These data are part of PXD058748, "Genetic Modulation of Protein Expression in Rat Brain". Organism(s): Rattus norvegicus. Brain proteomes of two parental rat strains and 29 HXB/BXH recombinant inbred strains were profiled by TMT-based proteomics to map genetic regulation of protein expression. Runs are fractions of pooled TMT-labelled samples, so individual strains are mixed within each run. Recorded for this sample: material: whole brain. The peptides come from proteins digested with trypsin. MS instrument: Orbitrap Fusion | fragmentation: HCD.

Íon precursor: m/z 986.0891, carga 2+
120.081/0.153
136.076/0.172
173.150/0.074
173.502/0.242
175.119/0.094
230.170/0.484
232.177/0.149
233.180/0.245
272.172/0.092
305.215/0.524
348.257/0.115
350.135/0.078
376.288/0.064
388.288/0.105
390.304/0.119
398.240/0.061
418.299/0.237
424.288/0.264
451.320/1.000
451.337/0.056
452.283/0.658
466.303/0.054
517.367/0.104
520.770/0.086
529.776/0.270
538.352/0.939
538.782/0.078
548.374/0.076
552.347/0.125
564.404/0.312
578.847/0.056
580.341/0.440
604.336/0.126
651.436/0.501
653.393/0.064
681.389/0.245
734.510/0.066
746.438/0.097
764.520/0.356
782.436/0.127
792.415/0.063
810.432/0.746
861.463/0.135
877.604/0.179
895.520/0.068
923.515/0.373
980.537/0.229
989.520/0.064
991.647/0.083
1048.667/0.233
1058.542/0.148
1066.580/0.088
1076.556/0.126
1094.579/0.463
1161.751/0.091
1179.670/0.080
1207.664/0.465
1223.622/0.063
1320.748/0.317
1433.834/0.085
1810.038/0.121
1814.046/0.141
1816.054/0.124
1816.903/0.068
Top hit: [+304.2071]-FQTELGNLLISK[+304.2071]
ID confidence: very high, 99%
Modified residues: a TMTpro tag on the N-terminus and a TMTpro tag on K12; Calculated mass: 1970.1698 Da; Precursor error: -3.1 ppm; Bond coverage: 11 of 11; Species: Rattus norvegicus; Residues the ladder does not order: none
Interpreted peaks:
* 120.081 = imm. F
* 305.215 = tag ion
* 398.240 = internal LGNL
* 424.288 = a1
* 451.320 = y1
* 452.283 = b1
* 538.352 = y2
* 552.347 = a2
* 580.341 = b2
* 651.436 = y3
* 653.393 = a3
* 681.389 = b3
* 764.520 = y4
* 782.436 = a4
* 792.415 = b4-H2O
* 810.432 = b4
* 877.604 = y5
* 895.520 = a5
* 923.515 = b5
* 980.537 = b6
* 991.647 = y6
* 1048.667 = y7
* 1066.580 = a7
* 1094.579 = b7
* 1161.751 = y8
* 1179.670 = a8
* 1207.664 = b8
* 1320.748 = b9
* 1433.834 = b10